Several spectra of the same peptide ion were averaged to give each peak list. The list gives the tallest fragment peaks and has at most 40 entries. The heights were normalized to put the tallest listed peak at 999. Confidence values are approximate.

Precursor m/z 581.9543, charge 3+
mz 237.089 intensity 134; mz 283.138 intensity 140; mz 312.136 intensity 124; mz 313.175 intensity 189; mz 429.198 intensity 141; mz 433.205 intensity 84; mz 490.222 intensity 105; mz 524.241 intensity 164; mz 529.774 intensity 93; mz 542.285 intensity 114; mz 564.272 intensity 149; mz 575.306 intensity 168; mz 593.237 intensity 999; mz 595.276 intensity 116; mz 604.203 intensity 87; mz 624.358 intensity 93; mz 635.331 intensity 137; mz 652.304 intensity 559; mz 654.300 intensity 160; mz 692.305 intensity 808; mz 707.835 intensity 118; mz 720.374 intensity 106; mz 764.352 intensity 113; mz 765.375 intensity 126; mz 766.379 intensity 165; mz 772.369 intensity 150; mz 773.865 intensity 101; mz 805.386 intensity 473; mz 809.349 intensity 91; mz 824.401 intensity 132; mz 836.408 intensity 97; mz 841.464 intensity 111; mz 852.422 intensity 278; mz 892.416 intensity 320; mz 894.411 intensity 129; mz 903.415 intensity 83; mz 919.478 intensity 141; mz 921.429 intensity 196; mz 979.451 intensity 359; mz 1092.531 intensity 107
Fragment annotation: 433.205 y4, 593.237 y5 +C(+57.02), 692.305 y6 +V, 805.386 y7 +L, 892.416 y8 +S, 979.451 y9 +S, 490.222 y9++, 1092.531 y10 +L, 652.304 b6, 765.375 b7 +L, 852.422 b8 +S, 921.429 b9-H2O, 283.138 a2
Peptide: YFAAQALSSLVC(+57.02)NGSR - 90%
Mods: carbamidomethylation on C12
Monoisotopic mass: 1742.8410 Da
Share of listed intensity explained: 57%
Order taken from the database: Y1-A6, N13-R16

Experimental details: The sample analysed here came from Zea mays. For these spectra the fragmentation method was CID.